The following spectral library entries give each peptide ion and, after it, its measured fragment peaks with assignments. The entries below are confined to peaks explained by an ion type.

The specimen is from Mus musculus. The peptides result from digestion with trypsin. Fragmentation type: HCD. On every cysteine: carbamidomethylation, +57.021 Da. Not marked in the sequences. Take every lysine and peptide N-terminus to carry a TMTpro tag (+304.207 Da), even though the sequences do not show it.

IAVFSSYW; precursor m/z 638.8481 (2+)
120.0807 : 0.66 [imm. F]
136.0756 : 1.00 [imm. Y]
159.0916 : 0.14 [imm. W]
205.0970 : 0.32 [y1]
217.0970 : 0.07 [int FS-H2O]
223.1076 : 0.07 [int SY-CO]
235.1080 : 0.01 [int FS]
251.1021 : 0.02 [int SY]
305.2145 : 0.03 [tag ion]
368.1603 : 0.17 [y2]
390.3031 : 0.05 [a1]
418.2982 : 0.20 [b1]
489.3356 : 0.30 [b2]
560.4079 : 0.03 [a3]
588.4036 : 0.97 [b3]
707.4778 : 0.03 [a4]
735.4716 : 0.29 [b4]
794.5076 : 0.01 [a5]
804.4930 : 0.16 [b5-H2O]
822.5035 : 0.17 [b5]
881.5419 : 0.05 [a6]
891.5252 : 0.60 [b6-H2O]
909.5352 : 0.26 [b6]
1044.6072 : 0.05 [a7]
1054.5885 : 0.14 [b7-H2O]
1072.5996 : 0.05 [b7]
Assignment confidence: 99%

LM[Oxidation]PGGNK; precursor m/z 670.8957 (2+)
305.2138 : 0.04 [tag ion]
390.3033 : 0.04 [a1]
418.2985 : 0.15 [b1]
451.3202 : 0.03 [y1]
501.3354 : 0.07 [b2-CH4SO]
565.3356 : 0.07 [b2]
622.3843 : 0.01 [y3]
638.8969 : 1.00 [p-CH4SO^2]
661.8883 : 0.03 [p-H2O^2]
679.4050 : 0.02 [y4]
776.4588 : 0.26 [y5]
826.4739 : 0.01 [b6-CH4SO]
859.4954 : 0.10 [y6-CH4SO]
890.4742 : 0.01 [b6]
923.4916 : 0.06 [y6]
Assignment confidence: 98%